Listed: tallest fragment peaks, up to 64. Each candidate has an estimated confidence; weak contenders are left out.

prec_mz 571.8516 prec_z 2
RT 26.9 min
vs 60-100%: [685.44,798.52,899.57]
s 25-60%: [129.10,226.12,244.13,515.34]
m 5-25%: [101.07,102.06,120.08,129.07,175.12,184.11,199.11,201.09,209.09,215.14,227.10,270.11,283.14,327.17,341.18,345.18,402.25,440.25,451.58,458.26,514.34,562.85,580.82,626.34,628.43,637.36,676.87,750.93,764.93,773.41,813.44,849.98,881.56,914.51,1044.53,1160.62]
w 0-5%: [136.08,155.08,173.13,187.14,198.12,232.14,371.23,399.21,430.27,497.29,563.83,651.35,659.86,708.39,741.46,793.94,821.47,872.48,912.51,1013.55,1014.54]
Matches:
1. DKTLGIIGLGR [99%]
Modified residues: none
Molecular formula: C50H91N15O15
Backbone bonds with an ion: 8 of 10
Observed mass: 1141.689 Da
Explained peaks: 175.12 = y1 | 187.14 = int(TL-CO) | 215.14 = int(TL) | 226.12 = b2-H2O | 227.10 = b2-NH3 | 232.14 = y2 | 244.13 = b2 | 327.17 = b3-H2O | 345.18 = b3 | 371.23 = b7 2+ | 402.25 = y4 | 430.27 = a4 | 440.25 = b4-H2O | 458.26 = b4 | 514.34 = y10 2+ | 515.34 = y5 | 685.44 = y7 | 741.46 = b7 | 798.52 = y8 | 881.56 = y9-H2O | 899.57 = y9

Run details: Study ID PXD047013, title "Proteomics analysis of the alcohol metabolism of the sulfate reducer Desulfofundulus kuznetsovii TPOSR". Sampled organism(s): Desulfofundulus sp. TPOSR. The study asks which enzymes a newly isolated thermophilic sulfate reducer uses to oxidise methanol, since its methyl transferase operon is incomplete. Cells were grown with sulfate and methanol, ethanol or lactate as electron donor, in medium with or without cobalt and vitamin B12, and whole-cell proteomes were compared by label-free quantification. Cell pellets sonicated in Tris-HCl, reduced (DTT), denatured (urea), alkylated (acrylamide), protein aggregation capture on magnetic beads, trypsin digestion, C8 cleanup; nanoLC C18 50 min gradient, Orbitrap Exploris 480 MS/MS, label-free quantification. Cleaved with trypsin. The instrument in this experiment was Orbitrap Exploris 480; ions were fragmented by HCD.